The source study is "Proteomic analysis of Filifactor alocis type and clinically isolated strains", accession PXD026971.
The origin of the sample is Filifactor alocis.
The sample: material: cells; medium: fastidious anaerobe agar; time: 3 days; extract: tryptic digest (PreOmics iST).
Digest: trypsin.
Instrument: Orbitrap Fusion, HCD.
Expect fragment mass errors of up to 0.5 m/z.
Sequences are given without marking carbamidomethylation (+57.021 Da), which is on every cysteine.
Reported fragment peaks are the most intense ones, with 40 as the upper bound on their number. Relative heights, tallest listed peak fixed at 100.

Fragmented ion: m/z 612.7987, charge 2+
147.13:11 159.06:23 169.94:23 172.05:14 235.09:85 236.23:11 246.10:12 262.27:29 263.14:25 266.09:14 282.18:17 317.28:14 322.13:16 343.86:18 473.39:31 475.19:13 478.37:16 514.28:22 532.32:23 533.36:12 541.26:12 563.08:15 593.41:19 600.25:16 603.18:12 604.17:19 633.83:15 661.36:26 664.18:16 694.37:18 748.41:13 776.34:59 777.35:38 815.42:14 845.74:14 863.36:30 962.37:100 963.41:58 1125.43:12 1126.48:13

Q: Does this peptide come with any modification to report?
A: The answer is no.

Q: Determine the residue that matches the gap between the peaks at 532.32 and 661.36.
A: Observed difference: 129.04. Matching residue: glutamate (E). Residue mass: 129.04.

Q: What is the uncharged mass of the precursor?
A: 1223.583 Da, i.e. (m/z − 1.00728) × 2.

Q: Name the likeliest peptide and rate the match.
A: {"VYWDEGSQIK": 0.99}

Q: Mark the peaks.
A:
mz,ion
962.37,y8
235.09,a2
776.34,y7
963.41,y8 13C
777.35,y7 13C
661.36,y6
263.14,b2
159.06,Imm-W
532.32,y5
514.28,y5-H2O
475.19,y4
246.10,b2-NH3
1125.43,y9
147.13,y1

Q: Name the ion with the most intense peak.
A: The ion y8 gives the peak at m/z 962.37; it corresponds to the last 8 residues (WDEGSQIK), charge 1+.

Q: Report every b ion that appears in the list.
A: b2.

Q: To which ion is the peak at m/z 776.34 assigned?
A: The peak at m/z 776.34 belongs to y7, i.e. the last 7 residues (DEGSQIK), charge 1+.

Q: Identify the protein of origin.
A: Phosphoglucomutase (HMPREF0389_00891, D6GQB6), residues 157 to 166.